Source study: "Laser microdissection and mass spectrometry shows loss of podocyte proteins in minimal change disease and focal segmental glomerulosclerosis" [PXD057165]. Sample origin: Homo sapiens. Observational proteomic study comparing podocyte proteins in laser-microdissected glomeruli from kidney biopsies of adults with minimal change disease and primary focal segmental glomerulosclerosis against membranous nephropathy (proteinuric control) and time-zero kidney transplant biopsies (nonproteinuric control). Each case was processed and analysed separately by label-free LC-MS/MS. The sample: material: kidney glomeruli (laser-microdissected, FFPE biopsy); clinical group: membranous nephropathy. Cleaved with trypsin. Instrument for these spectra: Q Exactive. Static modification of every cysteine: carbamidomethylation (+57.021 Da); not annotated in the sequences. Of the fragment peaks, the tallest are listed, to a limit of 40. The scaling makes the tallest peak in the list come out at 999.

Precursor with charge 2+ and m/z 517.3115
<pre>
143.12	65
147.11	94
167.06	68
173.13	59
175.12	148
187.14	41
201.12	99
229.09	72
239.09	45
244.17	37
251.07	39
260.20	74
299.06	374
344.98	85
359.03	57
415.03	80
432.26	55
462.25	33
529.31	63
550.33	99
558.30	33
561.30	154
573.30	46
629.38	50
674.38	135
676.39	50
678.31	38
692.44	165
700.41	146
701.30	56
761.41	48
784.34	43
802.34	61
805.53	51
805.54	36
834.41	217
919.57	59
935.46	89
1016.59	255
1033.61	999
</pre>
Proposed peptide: NNIK(me)LYVR, 40%
Measured neutral mass: 1032.608 Da
Identified fragments: 175.12 y1 | 229.09 b2 | 550.33 y4 | 692.44 y5 | 805.53 y6 | 919.57 y7 | 1033.61 precursor